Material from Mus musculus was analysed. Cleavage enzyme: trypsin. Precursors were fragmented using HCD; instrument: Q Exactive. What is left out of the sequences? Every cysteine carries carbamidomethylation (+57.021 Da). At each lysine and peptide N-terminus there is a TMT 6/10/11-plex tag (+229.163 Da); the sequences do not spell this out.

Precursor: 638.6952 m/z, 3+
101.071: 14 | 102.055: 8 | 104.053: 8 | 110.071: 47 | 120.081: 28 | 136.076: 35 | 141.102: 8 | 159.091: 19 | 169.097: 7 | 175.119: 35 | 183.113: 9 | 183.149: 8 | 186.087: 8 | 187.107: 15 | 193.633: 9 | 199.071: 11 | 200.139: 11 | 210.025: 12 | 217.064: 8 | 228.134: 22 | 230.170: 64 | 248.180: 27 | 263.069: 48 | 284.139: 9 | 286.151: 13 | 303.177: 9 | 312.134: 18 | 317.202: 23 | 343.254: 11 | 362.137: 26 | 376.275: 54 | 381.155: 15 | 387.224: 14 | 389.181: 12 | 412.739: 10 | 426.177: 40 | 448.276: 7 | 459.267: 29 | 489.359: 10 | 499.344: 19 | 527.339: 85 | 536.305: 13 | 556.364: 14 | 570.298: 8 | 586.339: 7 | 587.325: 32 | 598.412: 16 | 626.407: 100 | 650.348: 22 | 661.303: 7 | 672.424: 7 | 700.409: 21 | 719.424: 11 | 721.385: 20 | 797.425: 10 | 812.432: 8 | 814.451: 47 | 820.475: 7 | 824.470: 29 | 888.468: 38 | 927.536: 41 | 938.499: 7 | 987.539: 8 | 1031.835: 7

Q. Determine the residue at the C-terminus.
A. R = arginine.

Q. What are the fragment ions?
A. imm Q at 101.07; imm M at 104.05; y1 at 175.12; whole tag at 230.17; y2-NH3 at 286.15; y2 at 303.18; b1 at 317.20; int VM(+15.99)D at 362.14; y4 at 459.27; a3 at 499.34; b3 at 527.34; y5-NH3 at 570.30; y5 at 587.33; a4 at 598.41; b4 at 626.41; y6 at 700.41; y7-NH3 at 797.43; y7 at 814.45; b6-CH4SO at 824.47; b6 at 888.47; y8 at 927.54; b7 at 987.54

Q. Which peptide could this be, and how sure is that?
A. {"SPLVM(+15.99)DVLNIQGVQR": 0.99}

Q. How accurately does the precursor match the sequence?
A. Expected m/z 638.6942; deviation +1.6 ppm.